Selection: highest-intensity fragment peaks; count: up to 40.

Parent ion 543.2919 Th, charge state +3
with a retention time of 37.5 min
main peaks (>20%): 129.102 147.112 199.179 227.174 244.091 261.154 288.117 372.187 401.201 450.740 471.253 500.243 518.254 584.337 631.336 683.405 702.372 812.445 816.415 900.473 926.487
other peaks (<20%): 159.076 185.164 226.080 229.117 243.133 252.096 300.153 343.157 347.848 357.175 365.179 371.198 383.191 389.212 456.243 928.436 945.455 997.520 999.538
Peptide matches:
* KVNELVENALEQNK - 0.99
Molecular formula: C69H118N20O25
Monoisotopic mass: 1626.8577 Da
Error: -2.3 ppm
Explained intensity: 65%
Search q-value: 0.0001
From protein: Protein KRI1 (KRI1, P42846)
Species: Saccharomyces cerevisiae
Observed mass: 1626.854 Da
Ions assigned:
518.254,y4
584.337,b5
631.336,y5
683.405,b6
129.102,y1-H2O
500.243,y4-H2O
812.445,b7
816.415,y7
261.154,y2
471.253,b4
244.091,internal-NE
702.372,y6
372.187,y3-NH3
147.112,y1
926.487,b8
389.212,y3
456.243,internal-VNEL
226.080,internal-NE-H2O
928.436,y8-NH3
357.175,internal-NEL
945.455,y8
243.133,internal-EL
997.520,b9
229.117,internal-VE
343.157,internal-VNE

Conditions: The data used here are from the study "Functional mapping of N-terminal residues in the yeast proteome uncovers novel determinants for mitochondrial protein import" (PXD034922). This sample is of Saccharomyces cerevisiae origin. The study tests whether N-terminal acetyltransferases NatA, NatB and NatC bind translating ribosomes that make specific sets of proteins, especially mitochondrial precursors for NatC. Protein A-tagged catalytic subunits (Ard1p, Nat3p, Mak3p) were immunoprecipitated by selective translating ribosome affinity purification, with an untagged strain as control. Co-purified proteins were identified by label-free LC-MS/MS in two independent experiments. Recorded for this sample: strain: BY4741; material: cells; genotype: NAT3-protein A tagged; treatment: bait Nat3p (NatB); extract: IgG affinity purification of translating ribosomes (sel-TRAP). Enzyme used for proteolysis: trypsin. Spectra were acquired by HCD fragmentation; the instrument was Q Exactive.